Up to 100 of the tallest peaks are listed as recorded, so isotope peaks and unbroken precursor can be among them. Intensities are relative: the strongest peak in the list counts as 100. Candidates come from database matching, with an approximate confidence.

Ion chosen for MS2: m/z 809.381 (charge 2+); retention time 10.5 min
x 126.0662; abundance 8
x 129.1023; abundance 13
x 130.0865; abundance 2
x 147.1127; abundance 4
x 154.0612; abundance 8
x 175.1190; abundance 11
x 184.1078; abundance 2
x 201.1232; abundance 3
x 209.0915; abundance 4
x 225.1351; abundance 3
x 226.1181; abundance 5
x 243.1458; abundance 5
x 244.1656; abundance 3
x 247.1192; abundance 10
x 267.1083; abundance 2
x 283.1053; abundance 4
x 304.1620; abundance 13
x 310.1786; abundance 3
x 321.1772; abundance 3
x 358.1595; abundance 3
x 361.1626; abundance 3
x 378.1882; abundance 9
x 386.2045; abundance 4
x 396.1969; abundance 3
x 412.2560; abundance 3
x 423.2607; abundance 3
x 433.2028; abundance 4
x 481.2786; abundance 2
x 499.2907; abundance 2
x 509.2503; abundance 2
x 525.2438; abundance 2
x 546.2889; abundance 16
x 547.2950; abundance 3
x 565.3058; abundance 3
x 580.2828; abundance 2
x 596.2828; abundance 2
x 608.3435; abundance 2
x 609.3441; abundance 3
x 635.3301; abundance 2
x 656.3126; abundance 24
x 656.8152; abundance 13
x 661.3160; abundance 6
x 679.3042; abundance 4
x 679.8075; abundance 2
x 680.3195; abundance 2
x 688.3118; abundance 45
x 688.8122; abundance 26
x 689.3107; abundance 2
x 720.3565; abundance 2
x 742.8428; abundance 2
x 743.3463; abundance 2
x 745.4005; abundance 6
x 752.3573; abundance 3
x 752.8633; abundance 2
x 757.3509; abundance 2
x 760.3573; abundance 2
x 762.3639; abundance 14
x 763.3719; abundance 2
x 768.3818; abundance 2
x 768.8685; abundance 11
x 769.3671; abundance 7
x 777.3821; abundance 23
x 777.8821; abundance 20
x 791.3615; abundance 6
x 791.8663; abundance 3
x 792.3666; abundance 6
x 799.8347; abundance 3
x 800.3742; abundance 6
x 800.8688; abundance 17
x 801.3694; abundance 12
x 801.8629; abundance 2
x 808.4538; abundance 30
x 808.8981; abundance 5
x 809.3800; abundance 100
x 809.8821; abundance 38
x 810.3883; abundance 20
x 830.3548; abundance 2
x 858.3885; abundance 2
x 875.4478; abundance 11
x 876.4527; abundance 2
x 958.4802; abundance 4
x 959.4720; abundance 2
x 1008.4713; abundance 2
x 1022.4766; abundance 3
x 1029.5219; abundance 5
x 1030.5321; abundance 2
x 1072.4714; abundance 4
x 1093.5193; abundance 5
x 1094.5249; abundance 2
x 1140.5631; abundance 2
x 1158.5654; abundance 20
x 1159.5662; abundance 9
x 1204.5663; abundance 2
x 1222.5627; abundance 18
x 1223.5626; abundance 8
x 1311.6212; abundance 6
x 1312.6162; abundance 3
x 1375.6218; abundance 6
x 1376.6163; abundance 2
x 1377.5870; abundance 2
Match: NKH(ox)EAM(ox)ITDLEER
Confidence: 0.90
Modifications: oxidation on H3 and oxidation on M6
Chemical formula: C65H108N20O26S
Theoretical neutral mass: 1616.7464 Da
Bonds covered: 12 of 12
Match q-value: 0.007
Fragment matches: y1+ at 175.1190, b2-H2O+ at 225.1351, b2-NH3+ at 226.1181, b2+ at 243.1458, internal-H(ox)E at 283.1053, y2+ at 304.1620, internal-DLE at 358.1595, b3-H2O+ at 378.1882, b3+ at 396.1969, y3+ at 433.2028, b4+ at 525.2438, y4+ at 546.2889, y4+ isotope at 547.2950, b5+ at 596.2828, y11-CH4SO++ at 656.3126, y11-CH4SO++ isotope at 656.8152, y5+ at 661.3160, y11-H2O++ at 679.3042, y11-H2O++ isotope at 679.8075, y11++ at 688.3118, y11++ isotope at 688.8122, y11++ 2nd isotope at 689.3107, y12-CH4SO++ at 720.3565, y12-H2O++ at 743.3463, y12++ at 752.3573, y12++ isotope at 752.8633, y6+ at 762.3639, y6+ isotope at 763.3719, parent-CH4SO++ at 777.3821, parent-CH4SO++ isotope at 777.8821, parent-H2O++ at 800.3742, parent-NH3++ at 800.8688, parent-NH3++ isotope at 801.3694, parent++ at 809.3800, parent++ isotope at 809.8821, parent++ 2nd isotope at 810.3883, y7+ at 875.4478, y7+ isotope at 876.4527, y8-CH4SO+ at 958.4802, b9-CH4SO+ at 1008.4713, y8+ at 1022.4766, y9-CH4SO+ at 1029.5219, y9-CH4SO+ isotope at 1030.5321, b9+ at 1072.4714, y9+ at 1093.5193, y9+ isotope at 1094.5249, y10-CH4SO+ at 1158.5654, y10-CH4SO+ isotope at 1159.5662, y10-H2O+ at 1204.5663, y10+ at 1222.5627, y10+ isotope at 1223.5626, y11-CH4SO+ at 1311.6212, y11-CH4SO+ isotope at 1312.6162, y11+ at 1375.6218, y11+ isotope at 1376.6163

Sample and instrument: Sample details: strain: H9c2. The protein sample was treated with trypsin for digestion. Fragmentation mode: HCD.